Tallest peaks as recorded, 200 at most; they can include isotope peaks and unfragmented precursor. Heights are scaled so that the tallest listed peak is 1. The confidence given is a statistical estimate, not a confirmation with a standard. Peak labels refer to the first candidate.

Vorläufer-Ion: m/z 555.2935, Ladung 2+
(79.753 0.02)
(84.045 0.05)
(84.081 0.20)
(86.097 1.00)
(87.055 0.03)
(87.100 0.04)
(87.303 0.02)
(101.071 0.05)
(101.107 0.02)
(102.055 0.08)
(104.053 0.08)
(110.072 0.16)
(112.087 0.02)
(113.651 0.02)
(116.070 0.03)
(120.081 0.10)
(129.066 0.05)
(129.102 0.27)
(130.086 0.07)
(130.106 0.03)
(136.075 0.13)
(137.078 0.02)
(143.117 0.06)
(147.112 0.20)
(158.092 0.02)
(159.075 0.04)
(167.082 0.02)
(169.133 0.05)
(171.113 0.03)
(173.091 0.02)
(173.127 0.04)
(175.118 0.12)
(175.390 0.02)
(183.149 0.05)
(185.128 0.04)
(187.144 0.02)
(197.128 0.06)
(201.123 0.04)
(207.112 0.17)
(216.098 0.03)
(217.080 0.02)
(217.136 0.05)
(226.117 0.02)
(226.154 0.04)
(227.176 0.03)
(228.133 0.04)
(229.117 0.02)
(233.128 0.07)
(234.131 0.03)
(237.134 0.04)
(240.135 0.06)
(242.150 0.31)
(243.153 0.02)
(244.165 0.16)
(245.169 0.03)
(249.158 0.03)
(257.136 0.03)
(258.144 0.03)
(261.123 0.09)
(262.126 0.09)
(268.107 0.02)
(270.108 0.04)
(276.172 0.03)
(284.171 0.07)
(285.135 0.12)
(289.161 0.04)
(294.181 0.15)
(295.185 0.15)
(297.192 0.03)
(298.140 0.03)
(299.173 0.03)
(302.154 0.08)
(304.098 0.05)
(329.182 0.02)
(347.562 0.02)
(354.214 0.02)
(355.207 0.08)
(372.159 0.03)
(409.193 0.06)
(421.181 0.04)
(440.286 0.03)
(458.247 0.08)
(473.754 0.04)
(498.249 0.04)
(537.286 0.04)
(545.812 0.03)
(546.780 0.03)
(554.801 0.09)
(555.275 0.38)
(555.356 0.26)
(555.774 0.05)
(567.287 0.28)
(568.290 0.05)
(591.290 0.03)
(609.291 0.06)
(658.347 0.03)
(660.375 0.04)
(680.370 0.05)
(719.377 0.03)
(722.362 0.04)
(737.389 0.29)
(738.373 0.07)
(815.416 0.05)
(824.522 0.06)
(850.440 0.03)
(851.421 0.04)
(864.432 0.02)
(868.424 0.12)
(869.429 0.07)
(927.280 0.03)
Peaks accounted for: 86.097 is imm L/I, 242.150 is b3, 737.389 is y7, 567.287 is y5, 129.102 is y1-H2O, 147.112 is y1, 84.081 is imm K-NH3, 110.072 is imm H, 868.424 is y8, 302.154 is LMG internal, 355.207 is y3, 104.053 is imm M, 284.171 is y2, 869.429 is y8 iso1, 130.086 is y1-NH3, 143.117 is GL-CO internal, 101.071 is a2, 568.290 is y5 iso1, 129.066 is b2, 680.370 is y6, 185.128 is AL internal, 87.100 is imm L/I iso1, 421.181 is PDAH internal, 171.113 is GL internal, 719.377 is y7-H2O, 546.780 is p-NH3++, 130.106 is y1-H2O iso1, 101.107 is imm K, 243.153 is b3 iso1
Top hit: GALMGLPDAHK (confidence 99%)
Molecular formula: C48H80N14O14S | Calculated monoisotopic mass: 1108.5699 Da | Error: +2.3 ppm | Bond coverage: 8 of 10 | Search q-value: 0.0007 | Measured neutral mass: 1108.572 Da | Order not fixed by the main ion series: G1-A2, P7-D8

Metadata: The analysed material came from Maribacter sp. MAR_2009_72. Recorded for this sample: strain: MAR_2009_72 (DSM 29384); material: cells; medium: HaHa_100V with 0.3 g/L casamino acids; treatment: galactose; dose: 2 g/L; time: harvest at OD600 0.25. Digestion: trypsin. For these measurements the instrument was Q Exactive HF and fragmentation was done by HCD.